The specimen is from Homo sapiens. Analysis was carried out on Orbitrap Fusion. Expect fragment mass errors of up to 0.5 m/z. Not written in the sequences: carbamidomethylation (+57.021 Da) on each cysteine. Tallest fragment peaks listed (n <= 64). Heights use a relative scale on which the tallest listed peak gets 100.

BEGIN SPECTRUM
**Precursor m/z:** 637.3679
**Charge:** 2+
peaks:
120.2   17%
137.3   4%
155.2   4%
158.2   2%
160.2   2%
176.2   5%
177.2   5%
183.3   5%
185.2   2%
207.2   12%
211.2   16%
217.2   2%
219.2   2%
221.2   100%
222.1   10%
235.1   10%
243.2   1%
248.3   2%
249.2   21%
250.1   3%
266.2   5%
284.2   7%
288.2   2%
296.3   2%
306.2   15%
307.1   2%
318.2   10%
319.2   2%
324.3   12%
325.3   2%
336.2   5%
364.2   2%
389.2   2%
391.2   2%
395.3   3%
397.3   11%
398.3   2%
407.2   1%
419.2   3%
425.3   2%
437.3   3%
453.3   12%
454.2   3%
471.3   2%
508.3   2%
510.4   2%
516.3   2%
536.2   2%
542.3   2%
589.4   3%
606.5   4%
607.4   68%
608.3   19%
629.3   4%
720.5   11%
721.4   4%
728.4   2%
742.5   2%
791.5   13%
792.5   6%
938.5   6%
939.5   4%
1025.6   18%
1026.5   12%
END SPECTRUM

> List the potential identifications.
TFSFAIPLIEK(+8)
Reliability: 99%

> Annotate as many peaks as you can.
mz,ion
120.2,immonium F
155.2,y1
221.2,a2
249.2,b2
266.2,y2-H2O
284.2,y2
318.2,b3-H2O
336.2,b3
397.3,y3
398.3,y3 M+1
510.4,y4
536.2,b5-H2O
589.4,y5-H2O
607.4,y5
608.3,y5 M+1
720.5,y6
721.4,y6 M+1
791.5,y7
792.5,y7 M+1
938.5,y8
939.5,y8 M+1
1025.6,y9
1026.5,y9 M+1

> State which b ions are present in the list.
b2 and b3.

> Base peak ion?
m/z 221.2 is assigned as a2, that is, the first 2 residues (TF), charge 1+, minus CO.